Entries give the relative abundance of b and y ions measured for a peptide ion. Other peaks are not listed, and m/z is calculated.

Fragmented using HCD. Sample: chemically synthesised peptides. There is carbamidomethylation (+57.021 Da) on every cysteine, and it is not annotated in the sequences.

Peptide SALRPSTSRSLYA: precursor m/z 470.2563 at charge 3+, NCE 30
{159.076, 13} = b2
{214.634, 1} = b4 2+
{253.118, 8} = y2
{272.160, 1} = b3
{428.262, 3} = b4
{478.767, 4} = b9 2+
{491.254, 2} = y9 2+
{522.283, 17} = b10 2+
{569.304, 9} = y10 2+
{578.825, 64} = b11 2+
{612.346, 1} = b6
{625.846, 100} = y11 2+
{660.357, 43} = b12 2+
{661.365, 32} = y12 2+
{696.367, 4} = y6
{797.415, 2} = y7
{884.447, 1} = y8
{981.500, 6} = y9

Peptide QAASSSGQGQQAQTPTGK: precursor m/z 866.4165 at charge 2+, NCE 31
{200.103, 44} = b2
{204.134, 16} = y2
{271.140, 23} = b3
{305.182, 7} = y3
{358.172, 11} = b4
{402.235, 100} = y4
{503.282, 46} = y5
{631.341, 15} = y6
{702.378, 22} = y7
{717.316, 6} = b8
{731.350, 5} = y15 2+
{766.869, 9} = y16 2+
{830.437, 16} = y8
{902.396, 8} = b10
{958.495, 8} = y9
{1015.517, 39} = y10
{1030.455, 6} = b11
{1101.492, 3} = b12
{1143.575, 8} = y11
{1200.597, 28} = y12
{1229.551, 6} = b13
{1287.629, 24} = y13
{1330.598, 7} = b14
{1461.693, 14} = y15
{1532.730, 16} = y16

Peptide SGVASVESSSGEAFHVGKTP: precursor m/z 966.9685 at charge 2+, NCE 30
{217.118, 24} = y2
{244.129, 100} = b3
{315.166, 61} = b4
{402.198, 30} = b5
{402.235, 31} = y4
{501.267, 14} = b6
{630.309, 17} = b7
{638.362, 36} = y6
{717.341, 12} = b8
{785.430, 19} = y7
{809.889, 13} = y16 2+
{856.468, 21} = y8
{858.913, 16} = b18 2+
{909.437, 60} = b19 2+
{1042.532, 28} = y10
{1129.564, 29} = y11
{1216.596, 38} = y12
{1303.628, 77} = y13
{1432.670, 73} = y14
{1531.702, 38} = b16
{1531.739, 38} = y15
{1618.771, 16} = y16

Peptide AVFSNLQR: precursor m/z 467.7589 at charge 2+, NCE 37
{171.113, 23} = b2
{175.119, 22} = y1
{303.178, 8} = y2
{318.181, 1} = b3
{416.262, 9} = y3
{530.305, 24} = y4
{617.337, 68} = y5
{764.405, 100} = y6
{863.473, 2} = y7

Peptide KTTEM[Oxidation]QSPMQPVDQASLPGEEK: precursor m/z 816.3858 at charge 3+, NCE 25
{147.113, 4} = y1
{230.150, 2} = b2
{276.155, 7} = y2
{331.198, 3} = b3
{411.687, 5} = b7 2+
{460.213, 6} = b8 2+
{462.219, 5} = y4
{525.733, 11} = b9 2+
{559.272, 100} = y5
{589.763, 21} = b10 2+
{635.320, 76} = y12 2+
{638.289, 9} = b11 2+
{672.356, 12} = y6
{687.823, 8} = b12 2+
{699.349, 6} = y13 2+
{735.334, 5} = b6
{745.337, 9} = b13 2+
{759.388, 44} = y7
{809.366, 10} = b14 2+
{813.396, 10} = y15 2+
{822.366, 27} = b7
{830.425, 32} = y8
{844.885, 17} = b15 2+
{856.912, 3} = y16 2+
{888.401, 6} = b16 2+
{958.484, 17} = y9
{1050.459, 28} = b9
{1073.511, 55} = y10
{1172.579, 8} = y11
{1178.518, 54} = b10
{1269.632, 58} = y12
{1374.639, 3} = b12

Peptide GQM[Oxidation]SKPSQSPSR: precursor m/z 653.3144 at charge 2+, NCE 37
{175.119, 3} = y1
{186.087, 14} = b2
{333.123, 5} = b3
{359.204, 5} = y3
{560.774, 3} = y10 2+
{758.379, 100} = y7
{886.474, 6} = y8
{973.506, 13} = y9

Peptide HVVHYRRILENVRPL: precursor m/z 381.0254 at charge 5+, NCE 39
{132.102, 47} = y1
{229.155, 100} = y2
{237.135, 91} = b2
{316.847, 18} = b7 3+
{336.203, 31} = b3
{385.256, 82} = y3
{435.251, 12} = b10 3+
{473.262, 18} = b4
{473.265, 18} = b11 3+
{484.324, 13} = y4

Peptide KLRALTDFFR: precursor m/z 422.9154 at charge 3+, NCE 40
{175.119, 71} = y1
{199.647, 1} = b3 2+
{235.132, 1} = y3 2+
{235.166, 3} = b4 2+
{242.186, 1} = b2
{291.708, 3} = b5 2+
{322.187, 43} = y2
{342.232, 2} = b6 2+
{398.287, 4} = b3
{399.745, 2} = b7 2+
{469.256, 100} = y3
{469.325, 5} = b4
{513.280, 12} = y8 2+
{569.822, 69} = y9 2+
{582.409, 4} = b5
{584.283, 44} = y4
{683.456, 1} = b6
{685.330, 23} = y5
{798.414, 6} = y6
{869.452, 14} = y7

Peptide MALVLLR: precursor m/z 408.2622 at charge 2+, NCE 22
{175.119, 4} = y1
{203.085, 64} = b2
{288.203, 7} = y2
{307.223, 13} = y5 2+
{316.169, 26} = b3
{342.742, 1} = y6 2+
{401.287, 43} = y3
{415.237, 7} = b4
{500.355, 55} = y4
{528.321, 2} = b5
{613.440, 100} = y5
{684.477, 55} = y6

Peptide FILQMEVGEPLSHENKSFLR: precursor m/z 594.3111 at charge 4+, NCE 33
{175.119, 6} = y1
{261.160, 22} = b2
{288.203, 2} = y2
{325.703, 1} = y5 2+
{373.196, 4} = y9 3+
{374.244, 5} = b3
{382.724, 2} = y6 2+
{443.242, 23} = y11 3+
{447.246, 1} = y7 2+
{502.302, 8} = b4
{515.775, 10} = y8 2+
{522.303, 8} = y4
{538.286, 1} = y14 3+
{559.291, 25} = y9 2+
{581.300, 1} = y15 3+
{615.833, 10} = y10 2+
{633.343, 6} = b5
{650.398, 2} = y5
{664.359, 100} = y11 2+
{705.362, 2} = y18 3+
{728.881, 3} = y12 2+
{757.392, 41} = y13 2+
{762.385, 9} = b6
{764.441, 7} = y6
{806.926, 18} = y14 2+
{861.454, 1} = b7
{871.447, 8} = y15 2+
{893.484, 7} = y7
{918.475, 1} = b8
{936.967, 13} = y16 2+
{1000.997, 1} = y17 2+
{1030.543, 5} = y8
{1100.559, 1} = b19 2+
{1117.575, 6} = y9
{1230.659, 1} = y10
{1327.712, 3} = y11

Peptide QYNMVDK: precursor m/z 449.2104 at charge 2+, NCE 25
{147.113, 39} = y1
{246.628, 1} = y4 2+
{262.140, 100} = y2
{292.129, 7} = b2
{303.649, 7} = y5 2+
{361.208, 69} = y3
{385.181, 3} = y6 2+
{406.172, 3} = b3
{492.249, 40} = y4
{537.213, 2} = b4
{606.292, 67} = y5
{636.281, 1} = b5
{751.308, 4} = b6
{769.355, 17} = y6